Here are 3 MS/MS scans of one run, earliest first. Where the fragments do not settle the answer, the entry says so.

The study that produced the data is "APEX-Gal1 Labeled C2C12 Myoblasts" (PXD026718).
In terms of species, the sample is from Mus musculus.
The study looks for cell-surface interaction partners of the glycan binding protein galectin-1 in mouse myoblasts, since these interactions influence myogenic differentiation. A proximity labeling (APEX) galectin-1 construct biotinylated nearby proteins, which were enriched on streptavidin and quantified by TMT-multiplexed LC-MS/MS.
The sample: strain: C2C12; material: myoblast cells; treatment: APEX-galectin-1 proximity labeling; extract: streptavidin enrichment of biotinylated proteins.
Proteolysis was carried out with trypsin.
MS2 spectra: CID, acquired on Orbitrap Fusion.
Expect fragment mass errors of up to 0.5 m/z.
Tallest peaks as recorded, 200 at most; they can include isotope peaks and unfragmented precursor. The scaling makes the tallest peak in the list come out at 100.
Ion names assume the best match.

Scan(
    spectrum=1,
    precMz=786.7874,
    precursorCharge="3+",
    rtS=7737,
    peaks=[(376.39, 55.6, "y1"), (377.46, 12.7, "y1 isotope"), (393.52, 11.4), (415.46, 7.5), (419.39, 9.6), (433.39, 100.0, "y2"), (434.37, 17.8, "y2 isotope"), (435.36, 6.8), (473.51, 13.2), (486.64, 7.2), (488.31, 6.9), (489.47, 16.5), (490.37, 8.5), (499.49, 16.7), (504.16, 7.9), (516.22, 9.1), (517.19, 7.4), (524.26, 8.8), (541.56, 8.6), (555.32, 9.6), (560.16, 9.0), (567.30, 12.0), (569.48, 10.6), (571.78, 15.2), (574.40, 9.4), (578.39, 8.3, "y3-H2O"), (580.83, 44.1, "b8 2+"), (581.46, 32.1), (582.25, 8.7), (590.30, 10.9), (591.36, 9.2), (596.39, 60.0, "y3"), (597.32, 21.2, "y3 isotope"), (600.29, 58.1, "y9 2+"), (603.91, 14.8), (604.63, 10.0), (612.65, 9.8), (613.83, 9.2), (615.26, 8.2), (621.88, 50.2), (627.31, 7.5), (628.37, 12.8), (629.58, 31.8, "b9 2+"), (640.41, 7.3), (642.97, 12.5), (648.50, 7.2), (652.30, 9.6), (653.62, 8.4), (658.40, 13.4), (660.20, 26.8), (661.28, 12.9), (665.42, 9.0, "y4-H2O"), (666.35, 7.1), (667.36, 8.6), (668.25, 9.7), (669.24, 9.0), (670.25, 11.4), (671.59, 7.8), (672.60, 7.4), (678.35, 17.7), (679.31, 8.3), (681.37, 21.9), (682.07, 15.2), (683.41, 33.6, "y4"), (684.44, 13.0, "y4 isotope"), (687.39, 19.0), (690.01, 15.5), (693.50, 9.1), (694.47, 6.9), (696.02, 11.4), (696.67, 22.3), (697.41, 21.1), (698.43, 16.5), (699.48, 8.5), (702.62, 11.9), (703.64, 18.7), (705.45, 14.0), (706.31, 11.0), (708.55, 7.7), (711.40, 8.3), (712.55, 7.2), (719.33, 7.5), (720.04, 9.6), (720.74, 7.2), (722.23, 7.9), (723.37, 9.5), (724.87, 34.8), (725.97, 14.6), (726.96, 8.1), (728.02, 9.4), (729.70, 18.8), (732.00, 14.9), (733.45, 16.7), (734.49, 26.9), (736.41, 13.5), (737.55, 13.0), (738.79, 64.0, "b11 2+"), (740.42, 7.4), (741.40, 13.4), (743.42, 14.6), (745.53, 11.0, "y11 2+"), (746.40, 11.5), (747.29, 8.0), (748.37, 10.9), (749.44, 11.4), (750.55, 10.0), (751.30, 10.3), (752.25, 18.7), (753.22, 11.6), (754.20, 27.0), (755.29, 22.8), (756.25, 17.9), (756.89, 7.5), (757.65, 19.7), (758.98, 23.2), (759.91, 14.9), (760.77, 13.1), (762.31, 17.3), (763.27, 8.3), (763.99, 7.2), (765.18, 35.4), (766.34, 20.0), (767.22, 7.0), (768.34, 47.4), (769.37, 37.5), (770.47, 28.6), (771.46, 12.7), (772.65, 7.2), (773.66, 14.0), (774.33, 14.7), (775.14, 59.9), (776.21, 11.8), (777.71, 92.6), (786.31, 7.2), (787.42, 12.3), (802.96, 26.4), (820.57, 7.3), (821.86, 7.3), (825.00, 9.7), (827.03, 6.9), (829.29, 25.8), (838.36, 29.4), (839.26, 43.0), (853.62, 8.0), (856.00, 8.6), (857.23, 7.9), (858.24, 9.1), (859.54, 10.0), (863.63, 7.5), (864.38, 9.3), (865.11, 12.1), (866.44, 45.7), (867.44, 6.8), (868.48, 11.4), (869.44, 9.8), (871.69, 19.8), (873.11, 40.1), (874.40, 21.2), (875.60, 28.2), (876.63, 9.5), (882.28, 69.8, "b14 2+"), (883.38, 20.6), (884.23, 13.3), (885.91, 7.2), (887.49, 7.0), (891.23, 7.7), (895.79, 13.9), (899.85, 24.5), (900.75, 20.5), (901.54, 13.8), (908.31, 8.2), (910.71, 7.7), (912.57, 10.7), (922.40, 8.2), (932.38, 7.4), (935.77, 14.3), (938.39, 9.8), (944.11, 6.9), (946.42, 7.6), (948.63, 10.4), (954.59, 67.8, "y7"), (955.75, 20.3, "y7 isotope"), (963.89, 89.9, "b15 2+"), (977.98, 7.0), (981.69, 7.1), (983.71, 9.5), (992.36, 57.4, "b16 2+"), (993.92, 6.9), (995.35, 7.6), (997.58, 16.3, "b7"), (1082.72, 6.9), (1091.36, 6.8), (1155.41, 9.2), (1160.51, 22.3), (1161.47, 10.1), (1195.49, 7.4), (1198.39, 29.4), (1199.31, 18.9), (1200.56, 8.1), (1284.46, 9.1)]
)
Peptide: K(+229.16)VLEGLQYPFAVTSYGK(+229.16), probability 90%
Formula: C106[13C]8H178N22[15N]2O29
Mass error: +0.1 ppm
Bonds covered: 10 of 16
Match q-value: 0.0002
Protein's organism: Mus musculus

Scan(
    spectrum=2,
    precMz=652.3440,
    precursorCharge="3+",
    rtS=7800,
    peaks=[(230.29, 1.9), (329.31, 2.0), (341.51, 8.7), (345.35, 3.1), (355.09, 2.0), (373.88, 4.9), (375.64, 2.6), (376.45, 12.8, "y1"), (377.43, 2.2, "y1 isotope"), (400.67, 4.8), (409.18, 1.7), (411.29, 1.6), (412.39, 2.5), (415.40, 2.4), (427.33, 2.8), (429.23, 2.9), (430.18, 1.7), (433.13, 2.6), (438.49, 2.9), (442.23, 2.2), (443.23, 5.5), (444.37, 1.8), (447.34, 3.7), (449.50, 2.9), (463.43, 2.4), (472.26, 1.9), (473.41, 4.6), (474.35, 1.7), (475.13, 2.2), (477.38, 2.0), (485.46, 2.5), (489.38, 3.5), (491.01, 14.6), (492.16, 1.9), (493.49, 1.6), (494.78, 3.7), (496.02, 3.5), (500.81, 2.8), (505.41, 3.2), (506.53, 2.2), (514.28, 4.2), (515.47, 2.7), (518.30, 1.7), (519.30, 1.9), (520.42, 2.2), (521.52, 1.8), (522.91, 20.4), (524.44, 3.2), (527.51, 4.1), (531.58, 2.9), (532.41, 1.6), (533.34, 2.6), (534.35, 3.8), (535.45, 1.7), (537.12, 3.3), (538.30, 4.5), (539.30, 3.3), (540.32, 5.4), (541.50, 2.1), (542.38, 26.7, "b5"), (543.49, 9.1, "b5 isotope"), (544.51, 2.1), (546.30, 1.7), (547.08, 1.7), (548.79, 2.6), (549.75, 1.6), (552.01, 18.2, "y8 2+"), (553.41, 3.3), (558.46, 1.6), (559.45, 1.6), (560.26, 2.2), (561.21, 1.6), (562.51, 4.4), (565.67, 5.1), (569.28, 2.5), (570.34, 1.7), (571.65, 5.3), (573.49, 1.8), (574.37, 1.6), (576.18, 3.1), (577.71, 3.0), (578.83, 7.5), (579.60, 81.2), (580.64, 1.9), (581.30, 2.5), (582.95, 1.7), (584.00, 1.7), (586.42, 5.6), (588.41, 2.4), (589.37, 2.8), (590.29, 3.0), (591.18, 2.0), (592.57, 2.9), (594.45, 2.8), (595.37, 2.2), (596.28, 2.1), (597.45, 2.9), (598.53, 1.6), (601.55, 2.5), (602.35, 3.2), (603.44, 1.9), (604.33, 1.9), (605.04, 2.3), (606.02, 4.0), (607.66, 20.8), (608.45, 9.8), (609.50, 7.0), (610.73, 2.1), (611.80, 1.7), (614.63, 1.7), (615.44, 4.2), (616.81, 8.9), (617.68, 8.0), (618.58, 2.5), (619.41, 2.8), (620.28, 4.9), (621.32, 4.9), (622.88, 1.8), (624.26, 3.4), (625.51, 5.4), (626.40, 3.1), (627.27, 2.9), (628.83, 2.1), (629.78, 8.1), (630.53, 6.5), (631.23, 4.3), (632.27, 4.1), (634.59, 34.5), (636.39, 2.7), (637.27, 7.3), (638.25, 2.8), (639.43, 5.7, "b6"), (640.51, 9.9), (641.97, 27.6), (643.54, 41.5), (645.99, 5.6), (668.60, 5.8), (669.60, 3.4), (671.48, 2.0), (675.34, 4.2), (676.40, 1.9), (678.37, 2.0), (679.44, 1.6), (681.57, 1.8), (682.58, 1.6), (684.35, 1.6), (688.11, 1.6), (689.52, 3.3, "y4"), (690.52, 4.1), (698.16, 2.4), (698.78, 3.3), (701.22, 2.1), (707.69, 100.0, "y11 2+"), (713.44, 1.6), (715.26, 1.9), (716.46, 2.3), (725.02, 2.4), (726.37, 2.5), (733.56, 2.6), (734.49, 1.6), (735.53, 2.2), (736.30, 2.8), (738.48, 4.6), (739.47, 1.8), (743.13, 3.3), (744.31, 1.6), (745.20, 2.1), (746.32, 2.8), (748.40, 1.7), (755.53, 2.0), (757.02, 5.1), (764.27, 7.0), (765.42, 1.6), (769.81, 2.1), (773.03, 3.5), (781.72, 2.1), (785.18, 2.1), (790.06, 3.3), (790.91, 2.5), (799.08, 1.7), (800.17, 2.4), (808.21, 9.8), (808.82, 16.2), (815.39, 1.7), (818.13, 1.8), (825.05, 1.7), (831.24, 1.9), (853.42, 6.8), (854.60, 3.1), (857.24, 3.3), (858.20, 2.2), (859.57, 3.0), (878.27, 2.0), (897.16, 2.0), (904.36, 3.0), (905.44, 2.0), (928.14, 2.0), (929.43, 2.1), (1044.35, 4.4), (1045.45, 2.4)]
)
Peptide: VDIDVPDVNIEGPDTK(+229.16), probability 99%
Formula: C82[13C]4H140N19[15N]O31
Mass error: +0.2 ppm
Bonds covered: 5 of 15
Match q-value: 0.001
Protein's organism: Mus musculus

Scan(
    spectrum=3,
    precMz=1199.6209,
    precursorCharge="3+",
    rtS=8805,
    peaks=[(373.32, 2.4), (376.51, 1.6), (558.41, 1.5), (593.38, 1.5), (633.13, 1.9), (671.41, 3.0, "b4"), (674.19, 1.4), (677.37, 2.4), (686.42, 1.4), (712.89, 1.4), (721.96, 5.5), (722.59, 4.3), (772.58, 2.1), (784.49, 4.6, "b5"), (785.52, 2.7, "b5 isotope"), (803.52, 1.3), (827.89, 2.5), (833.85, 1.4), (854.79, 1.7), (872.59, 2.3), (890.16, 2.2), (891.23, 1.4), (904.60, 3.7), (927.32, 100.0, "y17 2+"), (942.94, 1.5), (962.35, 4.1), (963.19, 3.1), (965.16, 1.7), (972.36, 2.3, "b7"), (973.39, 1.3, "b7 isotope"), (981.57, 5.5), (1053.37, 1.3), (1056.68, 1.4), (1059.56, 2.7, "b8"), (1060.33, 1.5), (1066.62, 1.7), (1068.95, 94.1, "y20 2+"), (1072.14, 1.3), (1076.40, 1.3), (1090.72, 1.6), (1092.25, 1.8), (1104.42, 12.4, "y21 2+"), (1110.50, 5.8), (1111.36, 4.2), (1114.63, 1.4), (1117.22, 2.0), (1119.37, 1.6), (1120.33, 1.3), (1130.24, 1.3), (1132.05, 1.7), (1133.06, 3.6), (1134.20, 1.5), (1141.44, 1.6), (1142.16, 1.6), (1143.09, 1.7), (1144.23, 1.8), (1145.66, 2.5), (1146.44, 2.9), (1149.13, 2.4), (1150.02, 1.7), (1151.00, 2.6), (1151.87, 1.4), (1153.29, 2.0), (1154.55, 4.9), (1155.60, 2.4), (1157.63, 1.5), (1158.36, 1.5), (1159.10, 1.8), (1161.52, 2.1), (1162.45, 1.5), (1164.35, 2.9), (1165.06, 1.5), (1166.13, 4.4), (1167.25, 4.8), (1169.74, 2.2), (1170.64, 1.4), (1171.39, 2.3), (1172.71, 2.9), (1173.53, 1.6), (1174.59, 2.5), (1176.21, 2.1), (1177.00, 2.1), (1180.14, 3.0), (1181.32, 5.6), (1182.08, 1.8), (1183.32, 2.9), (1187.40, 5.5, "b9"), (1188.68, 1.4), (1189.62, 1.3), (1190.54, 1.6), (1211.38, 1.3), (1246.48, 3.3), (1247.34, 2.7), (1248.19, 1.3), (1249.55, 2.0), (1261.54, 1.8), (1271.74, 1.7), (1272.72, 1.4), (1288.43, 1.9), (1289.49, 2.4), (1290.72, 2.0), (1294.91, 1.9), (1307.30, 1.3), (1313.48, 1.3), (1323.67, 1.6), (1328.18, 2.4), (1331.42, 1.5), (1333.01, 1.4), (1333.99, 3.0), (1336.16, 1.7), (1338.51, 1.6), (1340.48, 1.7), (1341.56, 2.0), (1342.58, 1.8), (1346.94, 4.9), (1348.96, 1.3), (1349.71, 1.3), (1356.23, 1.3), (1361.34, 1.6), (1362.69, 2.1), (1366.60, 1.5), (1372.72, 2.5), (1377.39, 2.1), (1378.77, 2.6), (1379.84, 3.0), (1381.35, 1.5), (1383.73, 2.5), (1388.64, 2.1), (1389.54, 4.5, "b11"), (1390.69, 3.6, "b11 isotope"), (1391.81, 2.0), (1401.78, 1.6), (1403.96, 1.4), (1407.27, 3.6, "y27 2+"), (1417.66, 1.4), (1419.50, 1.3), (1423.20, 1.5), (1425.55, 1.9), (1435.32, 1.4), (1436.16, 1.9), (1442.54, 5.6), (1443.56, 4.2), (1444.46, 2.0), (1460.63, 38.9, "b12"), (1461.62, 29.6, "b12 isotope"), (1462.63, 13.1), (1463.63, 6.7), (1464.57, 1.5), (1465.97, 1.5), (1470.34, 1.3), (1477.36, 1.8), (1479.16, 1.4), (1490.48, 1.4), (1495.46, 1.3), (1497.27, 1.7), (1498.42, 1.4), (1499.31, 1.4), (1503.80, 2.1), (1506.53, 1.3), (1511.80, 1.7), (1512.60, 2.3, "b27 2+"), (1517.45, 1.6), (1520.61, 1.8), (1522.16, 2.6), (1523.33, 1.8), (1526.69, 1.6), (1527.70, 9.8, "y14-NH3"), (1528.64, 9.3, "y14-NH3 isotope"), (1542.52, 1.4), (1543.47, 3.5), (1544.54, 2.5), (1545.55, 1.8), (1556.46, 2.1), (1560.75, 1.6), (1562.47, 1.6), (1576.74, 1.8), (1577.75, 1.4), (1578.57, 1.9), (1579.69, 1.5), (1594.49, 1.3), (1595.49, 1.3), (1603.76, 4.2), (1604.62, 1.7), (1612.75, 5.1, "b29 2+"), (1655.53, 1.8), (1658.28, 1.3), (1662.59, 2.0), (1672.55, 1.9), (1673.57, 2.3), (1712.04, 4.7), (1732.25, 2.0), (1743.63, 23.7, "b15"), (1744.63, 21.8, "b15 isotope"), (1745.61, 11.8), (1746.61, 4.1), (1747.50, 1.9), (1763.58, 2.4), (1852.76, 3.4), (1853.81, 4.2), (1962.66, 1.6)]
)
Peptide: (+229.16)-QSLILSTSQTTAPDAPPDPTVDQ(+0.98)VDDTSIVVR, probability 70%